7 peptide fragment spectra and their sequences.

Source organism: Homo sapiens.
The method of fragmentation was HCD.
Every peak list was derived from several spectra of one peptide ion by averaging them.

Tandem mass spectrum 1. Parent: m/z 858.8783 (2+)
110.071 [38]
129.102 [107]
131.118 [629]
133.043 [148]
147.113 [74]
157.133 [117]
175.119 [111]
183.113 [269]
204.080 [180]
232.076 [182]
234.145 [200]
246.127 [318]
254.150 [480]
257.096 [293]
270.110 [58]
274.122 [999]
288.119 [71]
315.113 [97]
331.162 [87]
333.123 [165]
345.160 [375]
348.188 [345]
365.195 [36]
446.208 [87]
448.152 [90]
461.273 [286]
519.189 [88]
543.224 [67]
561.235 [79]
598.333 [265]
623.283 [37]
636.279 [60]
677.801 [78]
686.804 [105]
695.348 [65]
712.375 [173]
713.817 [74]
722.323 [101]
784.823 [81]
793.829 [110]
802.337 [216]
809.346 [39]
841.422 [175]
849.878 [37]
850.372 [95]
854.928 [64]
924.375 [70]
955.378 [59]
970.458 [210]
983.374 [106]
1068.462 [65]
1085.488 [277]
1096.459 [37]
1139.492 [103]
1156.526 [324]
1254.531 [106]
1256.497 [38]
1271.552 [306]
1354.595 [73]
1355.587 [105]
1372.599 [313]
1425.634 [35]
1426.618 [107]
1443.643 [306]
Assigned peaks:
  147.113 y1+
  234.145 y2+
  348.188 y3+
  461.273 y4+
  598.333 y5+
  712.375 y6+
  841.422 y7+
  970.458 y8+
  1085.488 y9+
  1156.526 y10+
  1271.552 y11+
  636.279 y11++
  1372.599 y12+
  686.804 y12++
  1443.643 y13+
  722.323 y13++
  802.337 y14++
  274.122 b2+
  345.160 b3+
  446.208 b4+
  561.235 b5+
  1256.497 b11+
  129.102 y1-H2O+
  331.162 y3-NH3+
  695.348 y6-NH3+
  1068.462 y9-NH3+
  1139.492 y10-NH3+
  1254.531 y11-NH3+
  1354.595 y12-H2O+
  677.801 y12-H2O++
  1425.634 y13-H2O+
  1426.618 y13-NH3+
  793.829 y14-NH3++
  543.224 b5-H2O+
  246.127 a2+
  849.878 parent-H2O++
  850.372 parent-NH3++
  204.080 internal C(cam)A-CO
  232.076 internal C(cam)A
  270.110 internal ATD-H2O
  288.119 internal ATD
  315.113 internal C(cam)AT-H2O
  333.123 internal C(cam)AT
  365.195 internal NHL
  448.152 internal C(cam)ATD
  110.071 Imm-H
  133.043 Imm-C(cam)
  1355.587 y12-H2O+ isotope
Ranking: {"LC(cam)ATDADEENHLNSK": "99%"}
Source protein: Desmoglein-4 (DSG4, Q86SJ6)

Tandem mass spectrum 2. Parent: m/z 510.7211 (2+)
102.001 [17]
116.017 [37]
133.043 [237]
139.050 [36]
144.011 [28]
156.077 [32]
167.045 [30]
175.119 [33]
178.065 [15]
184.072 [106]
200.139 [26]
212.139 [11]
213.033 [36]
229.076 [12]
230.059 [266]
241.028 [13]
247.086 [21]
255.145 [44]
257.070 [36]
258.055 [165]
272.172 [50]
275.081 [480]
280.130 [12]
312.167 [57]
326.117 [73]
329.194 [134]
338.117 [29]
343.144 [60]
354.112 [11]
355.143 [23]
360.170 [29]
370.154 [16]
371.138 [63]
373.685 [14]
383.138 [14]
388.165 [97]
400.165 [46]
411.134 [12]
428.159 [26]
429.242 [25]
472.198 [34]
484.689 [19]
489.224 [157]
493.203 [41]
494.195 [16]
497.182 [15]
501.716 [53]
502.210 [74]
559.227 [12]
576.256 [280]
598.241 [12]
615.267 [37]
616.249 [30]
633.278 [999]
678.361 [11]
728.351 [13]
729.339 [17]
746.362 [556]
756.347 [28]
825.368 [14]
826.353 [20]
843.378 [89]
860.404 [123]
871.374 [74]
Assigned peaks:
  175.119 y1+
  272.172 y2+
  329.194 y3+
  489.224 y4+
  576.256 y5+
  633.278 y6+
  746.362 y7+
  373.685 y7++
  860.404 y8+
  275.081 b2+
  388.165 b3+
  255.145 y2-NH3+
  312.167 y3-NH3+
  472.198 y4-NH3+
  559.227 y5-NH3+
  615.267 y6-H2O+
  616.249 y6-NH3+
  728.351 y7-H2O+
  729.339 y7-NH3+
  843.378 y8-NH3+
  257.070 b2-H2O+
  258.055 b2-NH3+
  370.154 b3-H2O+
  371.138 b3-NH3+
  428.159 b4-NH3+
  133.043 a1+
  247.086 a2+
  360.170 a3+
  501.716 parent-H2O++
  502.210 parent-NH3++
Ranking: {"C(cam)NLGSC(cam)GPR": "99%"}
Source protein: Keratin, type II cuticular Hb5 (KRT85, P78386)

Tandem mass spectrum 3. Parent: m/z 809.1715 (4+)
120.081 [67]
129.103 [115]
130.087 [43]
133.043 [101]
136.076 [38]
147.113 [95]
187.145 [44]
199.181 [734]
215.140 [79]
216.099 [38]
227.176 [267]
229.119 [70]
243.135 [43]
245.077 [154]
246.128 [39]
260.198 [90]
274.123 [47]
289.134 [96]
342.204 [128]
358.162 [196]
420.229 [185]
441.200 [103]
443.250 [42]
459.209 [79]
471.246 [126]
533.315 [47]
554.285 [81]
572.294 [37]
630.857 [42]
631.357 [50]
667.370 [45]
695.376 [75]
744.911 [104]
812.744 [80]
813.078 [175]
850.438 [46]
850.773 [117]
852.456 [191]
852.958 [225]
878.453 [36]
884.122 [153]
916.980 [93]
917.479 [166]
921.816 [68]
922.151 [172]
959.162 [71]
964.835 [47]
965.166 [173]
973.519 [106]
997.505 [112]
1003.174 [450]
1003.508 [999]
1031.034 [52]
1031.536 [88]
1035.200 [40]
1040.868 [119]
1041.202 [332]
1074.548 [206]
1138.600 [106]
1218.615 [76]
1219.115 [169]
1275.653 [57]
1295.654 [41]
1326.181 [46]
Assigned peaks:
  147.113 y1+
  260.198 y2+
  420.229 y3+
  533.315 y4+
  630.857 y10++
  695.376 y11++
  744.911 y12++
  852.456 y14++
  916.980 y15++
  973.519 y16++
  1074.548 y18++
  1138.600 y19++
  1218.615 y20++
  812.744 y20+++
  850.438 y21+++
  884.122 y22+++
  921.816 y23+++
  964.835 y24+++
  1003.174 y25+++
  1040.868 y26+++
  227.176 b2+
  342.204 b3+
  471.246 b4+
  129.103 y1-H2O+
  130.087 y1-NH3+
  667.370 b6-H2O+
  199.181 a2+
  443.250 a4+
  187.145 internal LT-CO
  215.140 internal LT
  216.099 internal SQ
  229.119 internal LD
  243.135 internal EL
  245.077 internal DE
  246.128 internal LC(cam)-CO
  274.123 internal LC(cam)
  289.134 internal C(cam)K
  358.162 internal LDE
  459.209 internal DELT
  133.043 Imm-C(cam)
  631.357 y10++ isotope
  813.078 y20+++ isotope
  850.773 y21+++ isotope
  852.958 y14++ isotope
  917.479 y15++ isotope
  922.151 y23+++ isotope
  1003.508 y25+++ isotope
  1041.202 y26+++ isotope
  1219.115 y20++ isotope
Ranking: {"ILDELTLC(cam)KSDLESQVESLREELIC(cam)LK": "99%"}
Source protein: Keratin, type I cuticular Ha4 (KRT34, O76011)

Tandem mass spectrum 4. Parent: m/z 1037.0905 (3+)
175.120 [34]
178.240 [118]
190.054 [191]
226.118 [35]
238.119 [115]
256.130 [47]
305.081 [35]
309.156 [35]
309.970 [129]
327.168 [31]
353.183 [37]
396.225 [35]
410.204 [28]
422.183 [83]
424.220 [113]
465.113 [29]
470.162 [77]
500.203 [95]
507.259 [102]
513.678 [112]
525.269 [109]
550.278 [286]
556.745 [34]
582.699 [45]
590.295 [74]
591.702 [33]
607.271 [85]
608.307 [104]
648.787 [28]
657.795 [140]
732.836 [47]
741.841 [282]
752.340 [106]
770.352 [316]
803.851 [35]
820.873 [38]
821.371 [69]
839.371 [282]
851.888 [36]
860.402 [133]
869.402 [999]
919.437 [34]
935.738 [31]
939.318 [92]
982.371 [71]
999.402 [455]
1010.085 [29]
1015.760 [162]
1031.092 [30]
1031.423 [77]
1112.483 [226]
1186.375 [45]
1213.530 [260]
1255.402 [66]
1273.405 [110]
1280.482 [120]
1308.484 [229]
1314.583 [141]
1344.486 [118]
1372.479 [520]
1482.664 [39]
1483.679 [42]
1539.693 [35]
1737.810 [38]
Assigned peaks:
  175.120 y1+
  422.183 y3+
  550.278 y4+
  752.340 y6+
  839.371 y7+
  999.402 y8+
  500.203 y8++
  1112.483 y9+
  556.745 y9++
  1213.530 y10+
  607.271 y10++
  1314.583 y11+
  657.795 y11++
  1482.664 y13+
  741.841 y13++
  1539.693 y14+
  770.352 y14++
  820.873 y15++
  1737.810 y16+
  869.402 y16++
  935.738 y25+++
  190.054 b1+
  305.081 b2+
  465.113 b3+
  939.318 b7+
  470.162 b7++
  513.678 b8++
  1186.375 b9+
  1273.405 b10+
  1372.479 b11+
  982.371 y8-NH3+
  648.787 y11-H2O++
  732.836 y13-H2O++
  860.402 y16-H2O++
  1255.402 b10-H2O+
  1308.484 b11-CH4SO+
  1344.486 a11+
  1015.760 parent-CH4SO+++
  1031.092 parent-H2O+++
  1031.423 parent-NH3+++
  226.118 internal GPA
  238.119 internal PTG-H2O
  256.130 internal PTG
  327.168 internal TGPA
  353.183 internal PTGP
  424.220 internal PTGPA
  525.269 internal PTGPAT
  821.371 y15++ isotope
  1483.679 y13+ isotope
Ranking: {"(ac)-M(ox)DC(cam)C(cam)ASRSC(cam)SVPTGPATTIC(cam)SSDKSC(cam)R": "99%"}
Source protein: Keratin-associated protein 3-2 (KRTAP3-2, Q9BYR7)

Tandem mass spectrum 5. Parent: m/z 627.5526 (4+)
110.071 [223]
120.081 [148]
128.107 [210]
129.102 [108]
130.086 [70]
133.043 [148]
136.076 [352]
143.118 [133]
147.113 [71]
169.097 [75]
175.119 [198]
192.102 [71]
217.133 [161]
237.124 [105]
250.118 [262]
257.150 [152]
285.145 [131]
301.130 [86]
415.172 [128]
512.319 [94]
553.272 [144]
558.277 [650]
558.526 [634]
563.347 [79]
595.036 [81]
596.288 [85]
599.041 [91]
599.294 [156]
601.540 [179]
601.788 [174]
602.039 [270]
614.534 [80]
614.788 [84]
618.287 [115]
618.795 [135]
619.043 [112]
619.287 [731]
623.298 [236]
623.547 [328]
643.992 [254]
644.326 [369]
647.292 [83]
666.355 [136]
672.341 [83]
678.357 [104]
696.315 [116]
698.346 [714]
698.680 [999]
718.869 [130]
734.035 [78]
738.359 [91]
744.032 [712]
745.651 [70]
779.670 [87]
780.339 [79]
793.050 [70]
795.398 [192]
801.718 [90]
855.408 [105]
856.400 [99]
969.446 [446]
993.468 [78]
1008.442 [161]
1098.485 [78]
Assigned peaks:
  175.119 y1+
  718.869 y12++
  643.992 y16+++
  698.346 y17+++
  744.032 y18+++
  558.277 y18++++
  599.041 y19++++
  415.172 b3+
  250.118 a2+
  623.298 parent-NH3++++
  110.071 Imm-H
  133.043 Imm-C(cam)
  136.076 Imm-Y
  558.526 y18++++ isotope
  599.294 y19++++ isotope
  623.547 parent-NH3++++ isotope
  644.326 y16+++ isotope
  698.680 y17+++ isotope
Ranking: {"NYHYSSYRPTSC(cam)RPLSYLSR": "90%"}
Source protein: Keratin-associated protein 24-1 (KRTAP24-1, Q3LI83)

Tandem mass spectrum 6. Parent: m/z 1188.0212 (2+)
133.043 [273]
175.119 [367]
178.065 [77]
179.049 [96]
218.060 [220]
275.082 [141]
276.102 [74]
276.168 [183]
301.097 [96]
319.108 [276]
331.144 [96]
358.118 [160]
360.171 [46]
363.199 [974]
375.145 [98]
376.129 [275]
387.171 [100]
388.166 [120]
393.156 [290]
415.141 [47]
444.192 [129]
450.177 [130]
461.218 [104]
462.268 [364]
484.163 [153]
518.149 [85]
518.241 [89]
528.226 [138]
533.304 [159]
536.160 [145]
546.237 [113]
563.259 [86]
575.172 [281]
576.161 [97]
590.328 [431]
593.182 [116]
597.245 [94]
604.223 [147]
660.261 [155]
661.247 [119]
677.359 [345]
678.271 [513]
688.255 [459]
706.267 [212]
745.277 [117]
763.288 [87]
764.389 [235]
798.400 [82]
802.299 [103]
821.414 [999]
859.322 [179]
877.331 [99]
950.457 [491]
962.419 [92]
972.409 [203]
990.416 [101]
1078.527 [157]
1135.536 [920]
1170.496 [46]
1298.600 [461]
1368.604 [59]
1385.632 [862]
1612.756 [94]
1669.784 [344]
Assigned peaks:
  175.119 y1+
  276.168 y2+
  363.199 y3+
  462.268 y4+
  533.304 y5+
  590.328 y6+
  677.359 y7+
  764.389 y8+
  821.414 y9+
  950.457 y10+
  1135.536 y12+
  1298.600 y13+
  1385.632 y14+
  1612.756 y17+
  1669.784 y18+
  218.060 b2+
  319.108 b3+
  376.129 b4+
  536.160 b5+
  593.182 b6+
  706.267 b7+
  763.288 b8+
  877.331 b10+
  990.416 b11+
  1368.604 y14-NH3+
  301.097 b3-H2O+
  358.118 b4-H2O+
  518.149 b5-H2O+
  575.172 b6-H2O+
  688.255 b7-H2O+
  745.277 b8-H2O+
  802.299 b9-H2O+
  859.322 b10-H2O+
  972.409 b11-H2O+
  133.043 a1+
  678.271 a7+
  962.419 a11+
  275.082 internal GC(cam)G
  331.144 internal C(cam)GI
  388.166 internal GC(cam)GI
Ranking: {"C(cam)GTGC(cam)GIGGGISYGQEGSSGAVSTR": "99%"}
Source protein: Keratin-associated protein 1-5 (KRTAP1-5, Q9BYS1)

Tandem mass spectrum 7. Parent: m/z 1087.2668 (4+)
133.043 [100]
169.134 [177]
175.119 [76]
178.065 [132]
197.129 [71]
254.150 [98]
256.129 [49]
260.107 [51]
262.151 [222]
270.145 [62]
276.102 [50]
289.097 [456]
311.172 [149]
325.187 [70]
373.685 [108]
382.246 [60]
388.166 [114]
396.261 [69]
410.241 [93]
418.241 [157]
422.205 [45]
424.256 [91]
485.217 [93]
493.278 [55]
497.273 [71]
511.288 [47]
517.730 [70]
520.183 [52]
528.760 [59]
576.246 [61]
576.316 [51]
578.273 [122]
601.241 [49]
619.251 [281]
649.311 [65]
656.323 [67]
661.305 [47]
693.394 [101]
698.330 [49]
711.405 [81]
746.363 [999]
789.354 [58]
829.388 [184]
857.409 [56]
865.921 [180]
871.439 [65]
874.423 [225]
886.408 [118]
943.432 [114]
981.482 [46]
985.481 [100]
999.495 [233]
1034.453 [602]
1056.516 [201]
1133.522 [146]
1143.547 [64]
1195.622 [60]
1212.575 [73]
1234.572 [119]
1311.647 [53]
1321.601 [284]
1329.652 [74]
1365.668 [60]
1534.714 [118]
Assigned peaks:
  175.119 y1+
  262.151 y2+
  418.241 y4+
  578.273 y5+
  649.311 y6+
  746.363 y7+
  373.685 y7++
  874.423 y8+
  1034.453 y9+
  517.730 y9++
  1133.522 y10+
  1234.572 y11+
  1321.601 y12+
  661.305 y12++
  1534.714 y15+
  865.921 y17++
  619.251 b6+
  829.388 b8+
  886.408 b9+
  943.432 b10+
  1056.516 b11+
  1143.547 b12+
  1329.652 b14+
  256.129 b3-H2O+
  601.241 b6-H2O+
  1212.575 b13-H2O+
  1311.647 b14-H2O+
  169.134 internal PV-CO
  197.129 internal PV
  254.150 internal PVG
  260.107 internal VC(cam)
  289.097 internal C(cam)Q
  311.172 internal PVGG
  325.187 internal QPV
  388.166 internal VC(cam)Q
  410.241 internal PVGGV
  424.256 internal PVGGI
  485.217 internal VC(cam)QP
  497.273 internal PVGGVS
  511.288 internal PVGGIS
  133.043 Imm-C(cam)
Ranking: {"VSSGC(cam)QPLGGISSVC(cam)QPVGGISTVC(cam)QPVGGVSTVC(cam)QPAC(cam)GVSR": "90%"}
Source protein: Keratin-associated protein 11-1 (KRTAP11-1, Q8IUC1)